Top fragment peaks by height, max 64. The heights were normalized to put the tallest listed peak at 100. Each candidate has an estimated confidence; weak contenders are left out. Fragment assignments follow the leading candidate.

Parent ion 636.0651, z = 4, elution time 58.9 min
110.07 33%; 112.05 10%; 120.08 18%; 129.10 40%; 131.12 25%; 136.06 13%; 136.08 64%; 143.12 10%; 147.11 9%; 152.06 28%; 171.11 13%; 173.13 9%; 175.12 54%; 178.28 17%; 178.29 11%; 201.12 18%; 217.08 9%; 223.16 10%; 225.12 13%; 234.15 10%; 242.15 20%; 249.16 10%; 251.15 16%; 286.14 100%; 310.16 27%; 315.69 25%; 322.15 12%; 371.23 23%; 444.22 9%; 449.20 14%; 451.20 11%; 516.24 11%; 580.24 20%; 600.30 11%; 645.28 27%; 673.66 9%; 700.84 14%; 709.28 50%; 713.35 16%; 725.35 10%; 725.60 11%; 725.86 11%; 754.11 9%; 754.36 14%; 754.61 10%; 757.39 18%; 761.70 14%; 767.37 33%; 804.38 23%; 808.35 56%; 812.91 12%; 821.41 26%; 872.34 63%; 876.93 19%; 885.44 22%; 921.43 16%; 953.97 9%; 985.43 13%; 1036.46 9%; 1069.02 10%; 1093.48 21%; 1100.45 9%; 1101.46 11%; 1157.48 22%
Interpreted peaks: 175.12: y1 +R | 444.22: y4 +PGD | 700.84: y11^2 | 757.39: y12^2 +L | 885.44: y14^2 +QQ | 953.97: y15^2 +H | 1069.02: y17^2 +TE | 767.37: y18^3 +Y | 242.15: b2 +LQ | 821.41: b13^2 | 876.93: y14-NH3^2 | 225.12: b2-NH3 | 754.36: b6-H2O | 110.07: immonium H | 136.08: immonium Y
Putative peptide: LQYTEHQQLEGWKWNRPGDR
Reliability: probable, 90%
Also possible: none
PTMs: none
Calculated mass: 2540.2309 Da
Error: +0.2 ppm
Backbone bonds with an ion: 9 of 19
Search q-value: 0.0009
Protein: Upstream-binding protein 1 (Ubp1, Q811S7)
Position in protein: 126-145
Species: Mus musculus
Neutral mass: 2540.231 Da
Likely interfering peptide: LGDLYEEEM(ox)R (2+), giving 171.11: b2 | 286.14: b3 | 322.15: y2 | 451.20: y3 | 580.24: y4 | 709.28: y5 | 872.34: y6 | 985.43: y7 | 1100.45: y8 | 1157.48: y9

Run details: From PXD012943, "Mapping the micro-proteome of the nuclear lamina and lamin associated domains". Species sampled: Mus musculus. Peptides were generated by digestion with trypsin. Recorded with HCD fragmentation (instrument: LTQ Orbitrap).